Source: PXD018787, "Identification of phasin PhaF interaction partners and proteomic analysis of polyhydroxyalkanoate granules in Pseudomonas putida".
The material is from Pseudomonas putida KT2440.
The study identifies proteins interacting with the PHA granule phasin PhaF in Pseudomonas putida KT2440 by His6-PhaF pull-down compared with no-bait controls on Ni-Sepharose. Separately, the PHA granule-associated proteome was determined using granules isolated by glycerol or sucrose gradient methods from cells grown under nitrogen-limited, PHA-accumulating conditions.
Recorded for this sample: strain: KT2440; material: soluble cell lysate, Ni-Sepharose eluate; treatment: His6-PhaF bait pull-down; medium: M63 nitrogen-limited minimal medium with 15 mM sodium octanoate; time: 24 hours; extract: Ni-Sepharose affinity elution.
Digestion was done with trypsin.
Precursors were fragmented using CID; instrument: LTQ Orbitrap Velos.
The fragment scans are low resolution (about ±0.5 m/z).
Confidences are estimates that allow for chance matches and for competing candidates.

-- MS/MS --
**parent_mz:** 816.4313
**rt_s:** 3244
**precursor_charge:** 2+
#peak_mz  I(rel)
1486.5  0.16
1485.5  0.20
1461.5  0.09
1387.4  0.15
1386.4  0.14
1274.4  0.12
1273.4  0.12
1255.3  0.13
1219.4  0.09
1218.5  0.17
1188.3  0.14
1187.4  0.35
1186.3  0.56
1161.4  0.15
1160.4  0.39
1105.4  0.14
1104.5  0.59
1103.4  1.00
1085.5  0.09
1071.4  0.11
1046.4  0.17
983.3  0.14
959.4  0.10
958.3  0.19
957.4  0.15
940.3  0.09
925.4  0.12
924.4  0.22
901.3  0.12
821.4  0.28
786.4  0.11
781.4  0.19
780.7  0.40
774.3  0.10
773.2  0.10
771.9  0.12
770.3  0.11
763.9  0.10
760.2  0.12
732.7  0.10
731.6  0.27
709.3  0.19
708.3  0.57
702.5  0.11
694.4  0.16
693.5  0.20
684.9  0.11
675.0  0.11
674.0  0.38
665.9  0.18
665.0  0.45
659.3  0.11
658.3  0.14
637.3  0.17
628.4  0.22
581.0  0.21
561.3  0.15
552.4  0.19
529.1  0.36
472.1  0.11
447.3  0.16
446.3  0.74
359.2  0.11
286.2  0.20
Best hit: (+57.02)-IDQDGPKLFDSLVK
Assignment confidence: 70%
Runners-up: ID(+57.02)QDGPKLFDSLVK (prob. 15%)
The site of the modification is ambiguous.
Measured neutral mass: 1630.848 Da
Peak annotations (first sequence): 286.2 is b(2), 359.2 is y(3), 446.3 is y(4), 447.3 is y(4) 13C, 529.1 is b(4), 552.4 is y(10)(2+), 561.3 is y(5), 637.3 is b(11)(2+), 665.0 is b(6)-H2O or y(12)-H2O(2+), 674.0 is y(12)(2+), 708.3 is y(6), 709.3 is y(6) 13C, 731.6 is y(13)(2+), 821.4 is y(7), 924.4 is b(8), 925.4 is b(8) 13C, 1046.4 is y(9), 1071.4 is b(9), 1085.5 is y(10)-H2O, 1103.4 is y(10), 1104.5 is y(10) 13C, 1186.3 is b(10), 1187.4 is b(10) 13C, 1218.5 is y(11), 1219.4 is y(11) 13C, 1273.4 is b(11), 1386.4 is b(12), 1461.5 is y(13), 1485.5 is b(13), 1486.5 is b(13) 13C